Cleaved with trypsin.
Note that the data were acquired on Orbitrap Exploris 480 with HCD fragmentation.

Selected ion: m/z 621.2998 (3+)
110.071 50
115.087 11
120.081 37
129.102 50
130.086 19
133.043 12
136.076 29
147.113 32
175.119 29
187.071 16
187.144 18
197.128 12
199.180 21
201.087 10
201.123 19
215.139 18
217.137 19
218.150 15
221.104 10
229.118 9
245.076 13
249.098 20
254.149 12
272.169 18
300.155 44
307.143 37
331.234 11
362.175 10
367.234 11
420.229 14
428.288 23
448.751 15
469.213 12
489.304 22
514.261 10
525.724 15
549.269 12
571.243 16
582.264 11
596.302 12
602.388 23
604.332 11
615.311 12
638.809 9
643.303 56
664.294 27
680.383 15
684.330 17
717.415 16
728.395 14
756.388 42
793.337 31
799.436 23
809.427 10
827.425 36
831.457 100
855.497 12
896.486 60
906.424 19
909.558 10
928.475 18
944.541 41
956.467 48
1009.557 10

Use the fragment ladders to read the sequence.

Precursor m/z = 621.2998, charge = 3+, neutral mass = 1860.878 Da.

The y ladder begins at 19.018 (water plus a proton) and is read from the C-terminus:
y1 147.113: +128.095 = K
y2 307.143: +160.030 = C(+57.02)
y3 420.229: +113.086 = L/I
y4 549.269: +129.040 = E
y5 664.294: +115.025 = D
y6 793.337: +129.043 = E
y7 906.424: +113.087 = L/I
Step from the final y ion to the whole peptide (MH+): 955.46 = a stretch that the mass alone does not identify

Reading the b ions from the N-terminus, with a proton (1.007) as the start:
b 514.261: +513.254 = a stretch that the mass alone does not identify
b 643.303: +129.042 = E
b 756.388: +113.085 = L/I
b 827.425: +71.037 = A
b 956.467: +129.042 = E

Together the steps give (513.254 Da)ELAELEDELC(+57.02)K, with each open stretch written as its mass. Leu and Ile weigh the same, so both are written L.

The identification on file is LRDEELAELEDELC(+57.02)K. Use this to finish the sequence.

513.254: LRDE, 513.255 by calculation
Peptide mass: 1860.878 Da (calculated).

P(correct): 99%
Explained peaks: 129.102 [y(1)-H2O] | 130.086 [y(1)-NH3] | 133.043 [imm. C(cam)] | 147.113 [y(1)] | 307.143 [y(2)] | 420.229 [y(3)] | 514.261 [b(4)] | 549.269 [y(4)] | 615.311 [a(5)] | 643.303 [b(5)] | 664.294 [y(5)] | 728.395 [a(6)] | 756.388 [b(6)] | 793.337 [y(6)] | 827.425 [b(7)] | 906.424 [y(7)] | 928.475 [a(8)] | 956.467 [b(8)]